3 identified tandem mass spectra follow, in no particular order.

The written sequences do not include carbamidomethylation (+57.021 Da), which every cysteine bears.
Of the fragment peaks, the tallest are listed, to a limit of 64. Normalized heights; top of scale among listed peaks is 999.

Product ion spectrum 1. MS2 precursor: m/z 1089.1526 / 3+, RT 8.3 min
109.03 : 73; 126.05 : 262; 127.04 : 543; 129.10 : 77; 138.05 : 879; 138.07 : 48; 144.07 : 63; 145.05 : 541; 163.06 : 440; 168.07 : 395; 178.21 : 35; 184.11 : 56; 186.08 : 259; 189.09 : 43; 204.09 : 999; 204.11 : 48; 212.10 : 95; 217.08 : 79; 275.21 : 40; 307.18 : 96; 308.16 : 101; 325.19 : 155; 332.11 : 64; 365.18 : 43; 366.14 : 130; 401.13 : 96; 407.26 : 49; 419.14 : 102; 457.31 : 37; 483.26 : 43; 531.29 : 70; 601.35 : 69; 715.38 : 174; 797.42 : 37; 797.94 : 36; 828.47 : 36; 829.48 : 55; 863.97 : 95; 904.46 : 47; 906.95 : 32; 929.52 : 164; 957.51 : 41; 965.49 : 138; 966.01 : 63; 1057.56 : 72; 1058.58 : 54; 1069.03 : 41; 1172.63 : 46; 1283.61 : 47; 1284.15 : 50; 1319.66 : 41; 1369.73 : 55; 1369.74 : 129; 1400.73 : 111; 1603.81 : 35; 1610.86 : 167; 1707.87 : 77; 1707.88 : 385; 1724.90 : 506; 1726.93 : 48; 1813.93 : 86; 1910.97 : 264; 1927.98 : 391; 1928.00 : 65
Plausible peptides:
1. NPLGTAN[Glycan:HexNAc2Hex7]QTINGHFLK (90%)
Formula: C134H217N25O68
Calculated monoisotopic mass: 3264.4291 Da
Bonds covered: 10 of 15
Fragment assignments: 129.10 -> y1-H2O | 138.05 -> HexNAc fragment oxonium | 144.07 -> HexNAc fragment oxonium | 168.07 -> HexNAc-2H2O oxonium | 184.11 -> a2 | 186.08 -> HexNAc-H2O oxonium | 204.09 -> HexNAc oxonium | 212.10 -> b2 | 307.18 -> b3-H2O | 308.16 -> b3-NH3 | 325.19 -> b3 | 365.18 -> b4-NH3 | 366.14 -> HexHexNAc oxonium | 407.26 -> y3 | 483.26 -> b5 | 601.35 -> y5 | 715.38 -> y6 | 797.42 -> y15-NH3^2+ | 828.47 -> y7 | 929.52 -> y8 | 1057.56 -> y9 | 1400.73 -> y13 | 1610.86 -> y15 | 1724.90 -> Y0 | 1927.98 -> Y1

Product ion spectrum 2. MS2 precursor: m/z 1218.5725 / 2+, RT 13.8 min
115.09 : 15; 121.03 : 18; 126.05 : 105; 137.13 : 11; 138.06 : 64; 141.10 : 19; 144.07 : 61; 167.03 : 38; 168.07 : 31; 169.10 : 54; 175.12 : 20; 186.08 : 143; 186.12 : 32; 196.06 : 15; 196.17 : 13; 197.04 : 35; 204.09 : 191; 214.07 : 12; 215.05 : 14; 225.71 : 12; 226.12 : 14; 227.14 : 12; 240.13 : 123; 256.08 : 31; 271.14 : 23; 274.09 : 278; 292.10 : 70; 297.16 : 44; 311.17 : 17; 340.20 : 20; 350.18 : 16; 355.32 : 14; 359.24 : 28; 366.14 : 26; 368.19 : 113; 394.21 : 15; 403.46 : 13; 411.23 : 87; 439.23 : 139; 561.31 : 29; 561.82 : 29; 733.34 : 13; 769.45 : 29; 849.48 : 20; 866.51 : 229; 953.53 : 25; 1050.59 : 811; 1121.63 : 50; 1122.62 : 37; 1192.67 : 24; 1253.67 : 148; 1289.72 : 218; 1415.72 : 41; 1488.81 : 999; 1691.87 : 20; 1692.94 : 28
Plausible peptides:
1. AGAPAAPS[Glycan:O-HexNAc1Hex1NeuAc2]PPALELAR (90%)
Formula: C102H166N22O46
Calculated monoisotopic mass: 2435.1327 Da
Bonds covered: 9 of 15
Fragment assignments: 138.06 -> HexNAc fragment oxonium | 141.10 -> internal AP-CO | 144.07 -> HexNAc fragment oxonium | 168.07 -> HexNAc-2H2O oxonium | 169.10 -> internal AP | 175.12 -> y1 | 186.08 -> HexNAc-H2O oxonium | 204.09 -> HexNAc oxonium | 226.12 -> internal GAP | 240.13 -> internal APA | 274.09 -> NeuAc-H2O oxonium | 292.10 -> NeuAc oxonium | 297.16 -> b4 | 311.17 -> internal APAA | 340.20 -> a5 | 350.18 -> b5-H2O | 359.24 -> y3 | 366.14 -> HexHexNAc oxonium | 368.19 -> b5 | 411.23 -> a6 | 439.23 -> b6 | 769.45 -> y7 | 849.48 -> y8-NH3 | 866.51 -> y8 | 953.53 -> y9 | 1050.59 -> y10 | 1121.63 -> y11 | 1192.67 -> y12 | 1289.72 -> y13 | 1488.81 -> Y0

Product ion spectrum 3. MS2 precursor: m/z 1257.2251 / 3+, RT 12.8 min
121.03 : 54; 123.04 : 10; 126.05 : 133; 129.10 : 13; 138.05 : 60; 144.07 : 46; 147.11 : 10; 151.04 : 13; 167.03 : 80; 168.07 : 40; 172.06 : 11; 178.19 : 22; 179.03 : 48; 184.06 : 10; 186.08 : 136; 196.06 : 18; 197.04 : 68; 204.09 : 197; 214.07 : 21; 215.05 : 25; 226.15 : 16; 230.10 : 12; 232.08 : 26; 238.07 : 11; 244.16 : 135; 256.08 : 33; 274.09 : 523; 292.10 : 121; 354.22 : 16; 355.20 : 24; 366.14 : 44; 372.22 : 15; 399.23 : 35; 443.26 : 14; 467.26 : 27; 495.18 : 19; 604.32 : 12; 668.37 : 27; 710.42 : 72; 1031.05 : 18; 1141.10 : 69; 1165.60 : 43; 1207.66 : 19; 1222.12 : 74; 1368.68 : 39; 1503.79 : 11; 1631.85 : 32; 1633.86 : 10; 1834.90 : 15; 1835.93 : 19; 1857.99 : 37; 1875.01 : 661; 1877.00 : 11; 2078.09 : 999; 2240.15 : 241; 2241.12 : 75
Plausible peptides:
1. RLEPTAPPTMAPGLAQPK with O-linked sugar of composition HexNAc2Hex2NeuAc4 (+1894.646 Da) (unlocalised) (90%)
Fragment assignments: 129.10 -> y1-H2O | 138.05 -> HexNAc fragment oxonium | 144.07 -> HexNAc fragment oxonium | 147.11 -> y1 | 168.07 -> HexNAc-2H2O oxonium | 186.08 -> HexNAc-H2O oxonium | 204.09 -> HexNAc oxonium | 226.15 -> y2-H2O | 244.16 -> y2 | 274.09 -> NeuAc-H2O oxonium | 292.10 -> NeuAc oxonium | 354.22 -> y3-H2O | 355.20 -> y3-NH3 | 366.14 -> HexHexNAc oxonium | 372.22 -> y3 | 399.23 -> b3 | 443.26 -> y4 | 467.26 -> internal PGLAQ | 604.32 -> y12^2+ | 668.37 -> b6 | 710.42 -> y7 | 1165.60 -> b11 | 1207.66 -> y12 | 1503.79 -> b15 | 1631.85 -> b16 | 1875.01 -> Y0 | 2078.09 -> Y1

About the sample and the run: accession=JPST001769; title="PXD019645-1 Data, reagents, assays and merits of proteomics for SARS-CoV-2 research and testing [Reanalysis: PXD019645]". Cell line proteomes, likely fractionated for deep coverage and in part stable isotope labelled; LC-MS/MS on Orbitrap Fusion Lumos; reprocessed with MaxQuant. Digested with trypsin. Acquisition was done on Orbitrap Fusion Lumos.